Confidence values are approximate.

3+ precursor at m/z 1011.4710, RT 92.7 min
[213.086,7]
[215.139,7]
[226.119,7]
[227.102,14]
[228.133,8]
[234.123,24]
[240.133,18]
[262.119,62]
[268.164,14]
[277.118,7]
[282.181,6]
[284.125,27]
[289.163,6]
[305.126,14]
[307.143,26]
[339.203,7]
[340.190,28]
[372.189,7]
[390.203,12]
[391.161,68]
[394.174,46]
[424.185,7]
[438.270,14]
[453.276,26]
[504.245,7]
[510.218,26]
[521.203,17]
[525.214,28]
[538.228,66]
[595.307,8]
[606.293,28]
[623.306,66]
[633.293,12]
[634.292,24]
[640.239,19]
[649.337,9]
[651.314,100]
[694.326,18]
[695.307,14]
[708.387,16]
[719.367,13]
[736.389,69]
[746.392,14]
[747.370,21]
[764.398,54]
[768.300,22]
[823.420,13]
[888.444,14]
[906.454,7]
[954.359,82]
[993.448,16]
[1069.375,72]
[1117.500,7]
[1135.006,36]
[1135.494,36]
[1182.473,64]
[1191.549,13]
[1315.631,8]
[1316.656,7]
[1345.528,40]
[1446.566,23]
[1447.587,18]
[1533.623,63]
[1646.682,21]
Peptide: NFEFLIPDAPELISTYLDGEQDMSC(+57.02)K
Estimated probability: 99%
Precursor mass error: +2.7 ppm
Intensity explained: 73%
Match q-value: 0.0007
Protein: Coatomer subunit beta (PSYICH_LOCUS3180, A0A9P0CI17)
Residues: 166-191
Taxon: Psylliodes chrysocephalus
Ion assignments: 213.086 internal-PD, 227.102 internal-PE, 234.123 a2, 262.119 b2, 277.118 internal-FE, 284.125 internal-PDA, 307.143 y2, 372.189 internal-EFL-H2O, 390.203 internal-EFL, 391.161 b3, 394.174 y3, 424.185 internal-FEF, 510.218 internal-PDAPE, 521.203 b4-NH3, 525.214 y4, 538.228 b4, 623.306 internal-PDAPEL, 633.293 b5-H2O, 634.292 b5-NH3, 640.239 y5, 651.314 b5, 746.392 b6-H2O, 747.370 b6-NH3, 764.398 b6, 768.300 y6, 954.359 y8, 993.448 y17++, 1069.375 y9, 1135.006 y20++, 1182.473 y10, 1191.549 y21++, 1345.528 y11, 1446.566 y12, 1533.623 y13, 1646.682 y14

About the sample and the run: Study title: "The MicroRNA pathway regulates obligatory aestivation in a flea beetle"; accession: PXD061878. The origin of the sample is Psylliodes chrysocephalus. Sample details: material: whole body, adult females (pool of 4). Peptides were produced with trypsin as the protease. Run on Q Exactive, fragmented with HCD.